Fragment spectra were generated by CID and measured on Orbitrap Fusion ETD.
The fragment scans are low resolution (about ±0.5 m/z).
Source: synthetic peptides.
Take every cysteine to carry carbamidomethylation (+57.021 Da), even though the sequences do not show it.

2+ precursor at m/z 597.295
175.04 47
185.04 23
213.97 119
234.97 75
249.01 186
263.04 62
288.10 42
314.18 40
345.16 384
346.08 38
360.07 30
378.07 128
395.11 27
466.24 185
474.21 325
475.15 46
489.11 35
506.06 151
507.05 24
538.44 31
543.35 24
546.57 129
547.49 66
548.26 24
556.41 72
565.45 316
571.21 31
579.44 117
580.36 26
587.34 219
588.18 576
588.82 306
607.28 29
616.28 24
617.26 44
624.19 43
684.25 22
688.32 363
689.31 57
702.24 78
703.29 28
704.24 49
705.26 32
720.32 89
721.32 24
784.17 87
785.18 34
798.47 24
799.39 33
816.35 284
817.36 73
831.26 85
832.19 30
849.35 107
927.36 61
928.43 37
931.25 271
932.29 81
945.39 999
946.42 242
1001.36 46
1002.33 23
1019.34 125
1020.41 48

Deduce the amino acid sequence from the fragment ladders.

For the precursor at m/z 597.295 in charge state 2+, the neutral mass is 1192.575 Da.

y series, read from the C-terminus, starting from water plus a proton (19.018):
y1 175.04: +156.02 = R
y2 288.10: +113.06 = L/I
y3 345.16: +57.06 = G
y4 474.21: +129.05 = E
y5 587.34: +113.13 = L/I
y6 688.32: +100.98 = T
y7 816.35: +128.03 = K/Q
y8 945.39: +129.04 = E
MH+ exceeds the last y ion by 248.19, corresponding to possibly F + T, or M(+15.99) + T (order not shown)

b-ion series, N-terminus onward, starting at 1.007 (a proton):
b2 249.01: +248.00 = possibly F + T, or M(+15.99) + T (order not shown)
b3 378.07: +129.06 = E
b4 506.06: +127.99 = K/Q
b5 607.28: +101.22 = T
b6 720.32: +113.04 = L/I
b7 849.35: +129.03 = E
b9 1019.34: +169.99 = possibly A + V, or G + L/I (order not shown)
Going from the last b ion to the whole peptide (MH+ minus water): 156.23 = R

Putting the steps together: [gap 248.00]E(K/Q)TLEGLR. This is not a full sequence. I and L are not distinguished.

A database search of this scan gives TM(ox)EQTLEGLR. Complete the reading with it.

TM(ox) accounts for the 248.00 gap (calc. 248.083).
The peptide's calculated mass is 1192.576 Da.

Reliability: 99%
Fragment assignments: 175.04 y1, 249.01 b2, 288.10 y2, 345.16 y3, 360.07 b3-H2O, 378.07 b3, 474.21 y4, 475.15 y4 iso1, 489.11 b4-NH3, 506.06 b4, 507.05 b4 iso1, 546.57 y9(2+), 587.34 y5, 588.18 p-H2O(2+), 607.28 b5, 688.32 y6, 689.31 y6 iso1, 702.24 b6-H2O, 720.32 b6, 721.32 b6 iso1, 798.47 y7-H2O, 799.39 y7-NH3, 816.35 y7, 817.36 y7 iso1, 831.26 b7-H2O, 849.35 b7, 927.36 y8-H2O, 945.39 y8, 946.42 y8 iso1, 1001.36 b9-H2O, 1019.34 b9, 1020.41 b9 iso1